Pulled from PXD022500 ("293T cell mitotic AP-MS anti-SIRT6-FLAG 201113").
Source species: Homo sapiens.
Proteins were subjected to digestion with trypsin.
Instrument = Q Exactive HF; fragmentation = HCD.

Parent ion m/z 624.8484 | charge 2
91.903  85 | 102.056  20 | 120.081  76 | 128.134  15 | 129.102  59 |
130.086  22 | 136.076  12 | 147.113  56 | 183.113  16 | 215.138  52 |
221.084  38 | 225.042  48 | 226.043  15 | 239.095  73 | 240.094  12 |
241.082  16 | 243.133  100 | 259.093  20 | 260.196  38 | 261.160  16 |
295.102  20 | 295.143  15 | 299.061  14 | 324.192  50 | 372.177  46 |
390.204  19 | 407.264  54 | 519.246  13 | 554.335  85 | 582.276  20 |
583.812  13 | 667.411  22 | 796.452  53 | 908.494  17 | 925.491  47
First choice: (-17.03)-QVLEEIFFLK
Estimated confidence: confident, 99%
Molecular formula: C62H93N11O16 | Monoisotopic mass: 1247.6802 Da | Precursor mass error: +1.7 ppm | Bonds covered: 7 of 9 | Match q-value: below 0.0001 | Taxon: Homo sapiens | Neutral mass: 1247.682 Da
Ion assignments: 147.113 y1, 260.196 y2, 407.264 y3, 554.335 y4, 667.411 y5, 796.452 y6, 925.491 y7, 324.192 b3, 582.276 b5, 129.102 y1-H2O, 130.086 y1-NH3, 908.494 y7-NH3, 183.113 a2, 215.138 int LE-CO, 241.082 int EE-H2O, 243.133 int LE, 259.093 int EE, 261.160 int IF, 295.143 int FF, 372.177 int LEE, 390.204 int EIF, 519.246 int EEIF, 102.056 imm. E, 120.081 imm. F